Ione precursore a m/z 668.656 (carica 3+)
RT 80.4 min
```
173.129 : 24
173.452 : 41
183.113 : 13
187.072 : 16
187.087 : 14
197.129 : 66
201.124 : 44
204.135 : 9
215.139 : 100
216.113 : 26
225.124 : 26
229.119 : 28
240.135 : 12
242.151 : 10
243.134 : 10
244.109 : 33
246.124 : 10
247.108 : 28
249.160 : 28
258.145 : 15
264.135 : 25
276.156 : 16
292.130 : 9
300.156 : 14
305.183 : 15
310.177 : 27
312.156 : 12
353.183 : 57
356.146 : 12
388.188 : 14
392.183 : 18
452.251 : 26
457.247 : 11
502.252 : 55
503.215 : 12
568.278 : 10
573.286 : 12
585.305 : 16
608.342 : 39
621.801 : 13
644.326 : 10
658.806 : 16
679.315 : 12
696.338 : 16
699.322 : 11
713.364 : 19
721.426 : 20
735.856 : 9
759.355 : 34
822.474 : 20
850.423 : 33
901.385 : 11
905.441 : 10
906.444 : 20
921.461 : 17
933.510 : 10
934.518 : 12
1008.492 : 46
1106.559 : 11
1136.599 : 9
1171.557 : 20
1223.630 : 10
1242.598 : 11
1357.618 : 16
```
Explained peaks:
215.139 → a2+
353.183 → b3-H2O+
1008.492 → y8+
850.423 → y6+
310.177 → y2+
225.124 → b2-H2O+
1171.557 → y9+
713.364 → y5+
392.183 → internal YLD
921.461 → y7+
1357.618 → y11+
585.305 → y4+
696.338 → y5-NH3+
300.156 → internal LDA
621.801 → y10++
679.315 → y11++
1242.598 → y10+
457.247 → y3+
243.134 → b2+
568.278 → y4-NH3+
735.856 → y12++
Candidate: EIQYLDAYSAHQQFYK, probability 0.99
Modifications: none
Chemical formula: C93H130N22O28
Share of listed intensity explained: 37%
Bonds covered: 12 of 15
Species: Fusobacterium nucleatum
Order not shown by the fragments: E1-I2, Q3-Y4, Y15-K16

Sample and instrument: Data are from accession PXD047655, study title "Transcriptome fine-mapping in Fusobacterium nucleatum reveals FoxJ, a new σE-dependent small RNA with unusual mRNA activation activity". Species: Fusobacterium nucleatum subsp. nucleatum ATCC 23726. Experimental condition: strain: ATCC 23726; material: cells; genome: NZ_CP028109.1. Proteolytic enzyme: trypsin. How were the spectra acquired? On Orbitrap Fusion, using HCD.